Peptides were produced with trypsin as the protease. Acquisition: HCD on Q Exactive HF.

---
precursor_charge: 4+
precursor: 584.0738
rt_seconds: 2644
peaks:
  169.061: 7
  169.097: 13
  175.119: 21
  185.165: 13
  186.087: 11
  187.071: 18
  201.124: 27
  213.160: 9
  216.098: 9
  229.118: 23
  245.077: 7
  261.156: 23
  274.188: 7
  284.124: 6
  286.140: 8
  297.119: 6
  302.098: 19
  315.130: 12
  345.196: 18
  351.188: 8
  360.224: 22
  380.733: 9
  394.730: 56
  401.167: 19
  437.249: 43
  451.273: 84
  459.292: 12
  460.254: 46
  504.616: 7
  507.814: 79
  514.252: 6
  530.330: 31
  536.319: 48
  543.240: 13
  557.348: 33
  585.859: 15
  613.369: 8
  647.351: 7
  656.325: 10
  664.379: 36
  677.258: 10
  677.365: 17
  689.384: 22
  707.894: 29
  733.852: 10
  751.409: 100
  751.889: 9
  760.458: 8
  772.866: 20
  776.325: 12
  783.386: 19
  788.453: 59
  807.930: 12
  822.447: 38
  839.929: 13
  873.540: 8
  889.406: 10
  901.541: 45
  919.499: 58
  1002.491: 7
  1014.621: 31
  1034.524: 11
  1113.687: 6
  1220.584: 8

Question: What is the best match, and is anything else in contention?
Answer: GHRPGLAVILVGEDPASQVYVR (very high)

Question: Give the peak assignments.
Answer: 169.061 int. GE-H2O, 169.097 int. PA, 175.119 y1, 185.165 int. VI-CO, 187.071 int. GE, 213.160 int. VI, 216.098 int. SQ, 245.077 int. ED, 274.188 y2, 284.124 int. DPA, 302.098 int. GED, 345.196 b7 2+, 351.188 b3, 394.730 b8 2+, 401.167 int. VGED, 437.249 y3, 451.273 b9 2+, 460.254 y8 2+, 504.616 b15 3+, 507.814 b10 2+, 536.319 y4, 557.348 b11 2+, 585.859 b12 2+, 647.351 y5-NH3, 664.379 y5, 689.384 b7, 707.894 b14 2+, 751.409 y6, 760.458 a8, 788.453 b8, 822.447 y7, 873.540 a9, 901.541 b9, 919.499 y8, 1014.621 b10, 1034.524 y9, 1113.687 b11, 1220.584 y11
Another precursor seems to contribute: VEGQELLVM(ox)REEDIM(ox)AVVNK, charge 4, m/z 584.30; its peaks: 229.118 b2, 261.156 y2, 286.140 b3, 360.224 y3, 459.292 y4, 530.330 y5, 543.240 b5, 656.325 b6, 677.365 y6